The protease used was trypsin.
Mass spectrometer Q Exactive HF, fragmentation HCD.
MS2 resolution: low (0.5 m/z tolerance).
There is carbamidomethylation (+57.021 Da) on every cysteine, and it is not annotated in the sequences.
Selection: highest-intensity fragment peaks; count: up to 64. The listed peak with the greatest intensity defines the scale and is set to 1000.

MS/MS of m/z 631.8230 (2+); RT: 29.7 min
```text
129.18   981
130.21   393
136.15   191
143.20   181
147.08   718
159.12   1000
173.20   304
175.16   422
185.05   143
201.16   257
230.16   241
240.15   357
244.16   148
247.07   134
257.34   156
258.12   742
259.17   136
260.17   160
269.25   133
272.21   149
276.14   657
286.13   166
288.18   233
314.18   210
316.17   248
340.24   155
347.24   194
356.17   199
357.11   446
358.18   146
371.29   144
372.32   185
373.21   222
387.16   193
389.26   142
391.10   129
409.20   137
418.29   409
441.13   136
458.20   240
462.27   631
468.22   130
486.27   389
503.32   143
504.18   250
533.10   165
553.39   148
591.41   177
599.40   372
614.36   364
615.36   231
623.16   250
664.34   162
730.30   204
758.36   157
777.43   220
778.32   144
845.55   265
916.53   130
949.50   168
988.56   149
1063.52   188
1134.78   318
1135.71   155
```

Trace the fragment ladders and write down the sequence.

The 2+ precursor at m/z 631.8230 corresponds to a neutral mass of 1261.631 Da.

Start at 19.018 (water plus a proton) and follow the y series from the C-terminus:
y1 147.08: +128.06 = K/Q
y2 276.14: +129.06 = E
y3 347.24: +71.10 = A
y4 418.29: +71.05 = A
y5 533.10: +114.81 = D
y6 664.34: +131.24 = M
y7 777.43: +113.09 = L/I
y9 949.50: +172.07 = possibly A + T, or D + G (order not shown)
y? 1134.78: +185.28 = possibly A + N, or G + K/Q (order not shown)
The whole peptide (MH+) lies 127.86 above the last y ion, matching K/Q

Starting from a proton (1.007), the b series reads from the N-terminus:
b? 314.18: +313.17 = residues not identified by this step
b? 486.27: +172.09 = possibly A + T, or D + G (order not shown)
b? 599.40: +113.13 = L/I
b? 730.30: +130.90 = M
b? 845.55: +115.25 = D
b? 916.53: +70.98 = A
Remainder from the last b ion to MH+ minus water: 328.10 = residues not identified by this step

These singly charged ions give only part of the sequence: (K/Q)[185.28 Da][172.09 Da]LMDAAE(K/Q). I and L are not distinguished.

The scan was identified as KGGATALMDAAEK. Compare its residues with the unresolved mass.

GGA accounts for the 185.28 gap (calc. 185.080).
TA accounts for the 172.09 gap (calc. 172.085).
The peptide's calculated mass is 1261.634 Da.

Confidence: confident
Ions assigned: y1-18 (129.18) | y1 (147.08) | y2 (276.14) | a4 (286.13) | b4 (314.18) | y3 (347.24) | a5 (387.16) | y7(2+) (389.26) | y4 (418.29) | b6-18 (468.22) | b6 (486.27) | y5 (533.10) | b7 (599.40) | p-18(2+) (623.16) | y6 (664.34) | b8 (730.30) | y7 (777.43) | b9 (845.55) | b10 (916.53) | y9 (949.50) | y12 (1134.78) | y12+i (1135.71)